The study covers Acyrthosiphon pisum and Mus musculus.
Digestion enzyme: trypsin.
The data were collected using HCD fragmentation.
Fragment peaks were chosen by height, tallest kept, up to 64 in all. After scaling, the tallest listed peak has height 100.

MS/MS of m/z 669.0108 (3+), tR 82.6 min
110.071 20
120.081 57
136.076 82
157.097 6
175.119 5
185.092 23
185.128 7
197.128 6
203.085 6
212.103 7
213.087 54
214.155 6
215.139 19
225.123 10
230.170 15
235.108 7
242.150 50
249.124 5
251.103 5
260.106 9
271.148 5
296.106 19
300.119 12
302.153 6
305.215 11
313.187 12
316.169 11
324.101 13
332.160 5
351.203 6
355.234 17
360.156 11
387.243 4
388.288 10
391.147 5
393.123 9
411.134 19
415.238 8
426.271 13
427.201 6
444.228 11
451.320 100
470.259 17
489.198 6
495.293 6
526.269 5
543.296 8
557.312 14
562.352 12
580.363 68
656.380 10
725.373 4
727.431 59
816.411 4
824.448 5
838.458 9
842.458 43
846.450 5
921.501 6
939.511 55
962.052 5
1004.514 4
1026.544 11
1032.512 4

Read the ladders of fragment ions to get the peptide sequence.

Precursor (3+) at m/z 669.0108: neutral mass 2004.011 Da.

y series (read from the C-terminus; start 19.018, water plus a proton):
y1 451.320: +432.302 = K(+304.21)
y2 580.363: +129.043 = E
y3 727.431: +147.068 = F
y4 842.458: +115.027 = D
y5 939.511: +97.053 = P
y6 1026.544: +87.033 = S
Going from the last y ion to the whole peptide (MH+): 978.47 = a gap, left open

The b series goes from the N-terminus, and its starting value is a proton (1.007):
b2 242.150: +241.143 = possibly L/I + Q
b3 355.234: +113.084 = L/I
b4 426.271: +71.037 = A
b5 557.312: +131.041 = M
b6 656.380: +99.068 = V
b7 816.411: +160.031 = C(+57.02)

Joining the ladders at b 816.411 and y 1026.544: 163.07 = Y

From these steps alone: <gap 241.143>LAMVC(+57.02)YSPDFEK(+304.21). L is written for L/I.

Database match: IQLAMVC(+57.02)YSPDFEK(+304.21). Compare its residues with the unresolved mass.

IQ weighs 241.143, for the gap of 241.143.
The peptide's calculated mass is 2004.002 Da.

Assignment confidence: almost certain
Annotation:
Imm-F: 120.081
Imm-Y: 136.076
int(SP-CO): 157.097
int(SP): 185.092
int(LA): 185.128
int(AM): 203.085
int(PD): 213.087
a2: 214.155
b2-NH3: 225.123
b2: 242.150
int(YS): 251.103
int(VC(+57.02)): 260.106
int(C(+57.02)Y-CO): 296.106
int(SPD): 300.119
int(AMV): 302.153
intact tag: 305.215
int(QLA): 313.187
int(LAM): 316.169
int(C(+57.02)Y): 324.101
b3: 355.234
int(PDF): 360.156
int(MVC(+57.02)): 391.147
int(C(+57.02)YS-H2O): 393.123
int(C(+57.02)YS): 411.134
int(LAMV): 415.238
b4: 426.271
int(QLAM): 444.228
y1: 451.320
y5++: 470.259
int(PDFE): 489.198
b5: 557.312
y2-H2O: 562.352
y2: 580.363
b6: 656.380
y3: 727.431
b7: 816.411
y4-H2O: 824.448
y4: 842.458
y5-H2O: 921.501
y5: 939.511
y6: 1026.544